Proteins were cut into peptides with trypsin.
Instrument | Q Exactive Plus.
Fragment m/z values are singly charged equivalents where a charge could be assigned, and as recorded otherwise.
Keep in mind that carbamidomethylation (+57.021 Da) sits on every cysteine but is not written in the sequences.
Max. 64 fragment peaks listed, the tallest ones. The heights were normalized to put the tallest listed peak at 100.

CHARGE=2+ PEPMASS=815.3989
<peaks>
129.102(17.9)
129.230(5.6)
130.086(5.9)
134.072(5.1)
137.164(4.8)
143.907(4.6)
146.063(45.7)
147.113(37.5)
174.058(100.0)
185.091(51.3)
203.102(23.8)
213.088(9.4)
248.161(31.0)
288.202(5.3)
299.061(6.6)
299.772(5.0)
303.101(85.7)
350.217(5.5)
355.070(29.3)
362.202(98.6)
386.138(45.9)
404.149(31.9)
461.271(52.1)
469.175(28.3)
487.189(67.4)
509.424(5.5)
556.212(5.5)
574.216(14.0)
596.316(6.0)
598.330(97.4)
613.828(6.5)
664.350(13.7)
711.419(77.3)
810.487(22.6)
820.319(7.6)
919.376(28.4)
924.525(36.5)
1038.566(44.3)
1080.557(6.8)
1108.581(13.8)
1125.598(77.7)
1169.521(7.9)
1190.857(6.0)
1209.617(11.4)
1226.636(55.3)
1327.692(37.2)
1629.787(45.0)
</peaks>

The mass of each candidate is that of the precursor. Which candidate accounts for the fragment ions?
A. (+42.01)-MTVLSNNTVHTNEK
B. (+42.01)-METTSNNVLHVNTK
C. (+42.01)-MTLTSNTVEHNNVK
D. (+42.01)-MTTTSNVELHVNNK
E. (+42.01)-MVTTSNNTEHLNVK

Answer: B
b and y ions matched: 2 for A, 20 for B, 2 for C, 2 for D and 2 for E.

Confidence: 99%
Explained peaks: y1+ +K at 147.113; y2+ +T at 248.161; y3+ +N at 362.202; y4+ +V at 461.271; y5+ +H at 598.330; y6+ +L at 711.419; y7+ +V at 810.487; y8+ +N at 924.525; y9+ +N at 1038.566; y10+ +S at 1125.598; y11+ +T at 1226.636; y11++ at 613.828; y12+ +T at 1327.692; y12++ at 664.350; b1+ +(+42.01)-M at 174.058; b2+ +E at 303.101; b3+ +T at 404.149; b7+ at 820.319; b8+ +V at 919.376; b10+ +LH at 1169.521; y1-H2O+ at 129.102; y1-NH3+ at 130.086; y10-NH3+ at 1108.581; y11-NH3+ at 1209.617; b3-H2O+ at 386.138; b4-H2O+ at 487.189; b5-H2O+ at 574.216; a1+ at 146.063; precursor+ at 1629.787; internal TT-H2O at 185.091; internal TT at 203.102; internal VLH at 350.217